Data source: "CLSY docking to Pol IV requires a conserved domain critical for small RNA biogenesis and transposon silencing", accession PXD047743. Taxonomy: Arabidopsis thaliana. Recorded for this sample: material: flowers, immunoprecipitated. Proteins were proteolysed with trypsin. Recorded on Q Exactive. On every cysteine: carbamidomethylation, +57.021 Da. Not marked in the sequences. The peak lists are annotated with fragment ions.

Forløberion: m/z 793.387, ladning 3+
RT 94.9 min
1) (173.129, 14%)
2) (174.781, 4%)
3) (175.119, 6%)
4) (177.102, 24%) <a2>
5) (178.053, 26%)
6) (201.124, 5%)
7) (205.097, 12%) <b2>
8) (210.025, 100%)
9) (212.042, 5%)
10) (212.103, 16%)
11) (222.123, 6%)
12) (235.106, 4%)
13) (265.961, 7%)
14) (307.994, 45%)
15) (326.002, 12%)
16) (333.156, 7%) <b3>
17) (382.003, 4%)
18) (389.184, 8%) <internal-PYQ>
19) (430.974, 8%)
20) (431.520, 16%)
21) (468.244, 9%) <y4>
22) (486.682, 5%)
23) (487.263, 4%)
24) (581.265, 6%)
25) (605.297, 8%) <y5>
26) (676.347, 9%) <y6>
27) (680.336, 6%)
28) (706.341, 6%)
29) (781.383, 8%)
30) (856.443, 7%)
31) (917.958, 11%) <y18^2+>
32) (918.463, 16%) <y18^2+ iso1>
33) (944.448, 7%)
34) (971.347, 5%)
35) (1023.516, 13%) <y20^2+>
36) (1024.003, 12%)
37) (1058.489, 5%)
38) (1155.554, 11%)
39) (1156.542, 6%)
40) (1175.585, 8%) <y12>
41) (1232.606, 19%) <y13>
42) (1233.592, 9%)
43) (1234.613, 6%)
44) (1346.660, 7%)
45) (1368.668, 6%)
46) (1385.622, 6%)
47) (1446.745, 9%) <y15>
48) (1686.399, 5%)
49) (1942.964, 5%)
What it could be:
* GFQPNPYQTLGGGANTVAHGYTK	highly likely, 90%
Mods: none
Matched intensity: 27%
Bonds covered: 9 of 22
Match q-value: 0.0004
Observed mass: 2377.139 Da
Residues the ladder does not order: G1-F2, P4-N5, P6-Q8, T9-L10, G12-V17, G20-K23
Likely co-fragmented peptide: SIDDPNYTVGFSDR (2+), giving y1 175.119, b2 201.124, y5 581.265, y6 680.336, y7 781.383, y8 944.448, y9 1058.489